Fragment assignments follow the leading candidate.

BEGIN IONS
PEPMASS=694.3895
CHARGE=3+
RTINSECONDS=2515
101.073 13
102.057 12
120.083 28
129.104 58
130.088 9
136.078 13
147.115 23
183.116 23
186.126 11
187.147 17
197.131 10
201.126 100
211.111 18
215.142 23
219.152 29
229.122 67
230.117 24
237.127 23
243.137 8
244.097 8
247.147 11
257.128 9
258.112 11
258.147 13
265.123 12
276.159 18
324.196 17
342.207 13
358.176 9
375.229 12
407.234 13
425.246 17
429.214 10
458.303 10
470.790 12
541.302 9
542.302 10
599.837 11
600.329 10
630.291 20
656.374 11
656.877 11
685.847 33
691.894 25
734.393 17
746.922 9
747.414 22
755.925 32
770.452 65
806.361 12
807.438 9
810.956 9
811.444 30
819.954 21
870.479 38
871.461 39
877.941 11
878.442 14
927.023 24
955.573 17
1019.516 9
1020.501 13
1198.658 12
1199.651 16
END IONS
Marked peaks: 101.073: Q immonium, 102.057: a1, 129.104: y1-H2O, 130.088: y1-NH3, 147.115: y1, 186.126: GK internal, 187.147: LT-CO internal, 197.131: LT-H2O internal, 201.126: a2, 211.111: b2-H2O, 215.142: LT internal, 229.122: b2, 230.117: TQ internal, 244.097: NE internal, 257.128: QQ internal, 258.147: y2-H2O, 276.159: y2, 324.196: b3-H2O, 342.207: b3, 358.176: TQQ internal, 375.229: y3, 425.246: b4-H2O, 429.214: TQQA internal, 599.837: y11²⁺, 656.374: y12²⁺, 656.877: y12²⁺+i, 691.894: y13²⁺, 746.922: y14-H2O²⁺, 747.414: y14-NH3²⁺, 755.925: y14²⁺, 770.452: y7, 810.956: y15-H2O²⁺, 811.444: y15-NH3²⁺, 819.954: y15²⁺, 870.479: y16²⁺, 927.023: y17²⁺, 955.573: y9, 1198.658: y11, 1199.651: y11+i
Ranking:
1. EVLTQQALNEGKPANIVEK | 99%
Modified residues: none | Calculated mass: 2080.1164 Da | Precursor error: +14.5 ppm | Intensity explained: 68% | Bonds covered: 12 of 18 | From protein: Elongation factor Ts (tsf, A0A1D2K631) | Protein positions: 208-226 | Measured neutral mass: 2080.147 Da

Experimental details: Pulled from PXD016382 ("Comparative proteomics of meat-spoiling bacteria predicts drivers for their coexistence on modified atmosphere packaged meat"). Digested with trypsin. Precursors were fragmented using HCD; instrument: Q Exactive HF-X.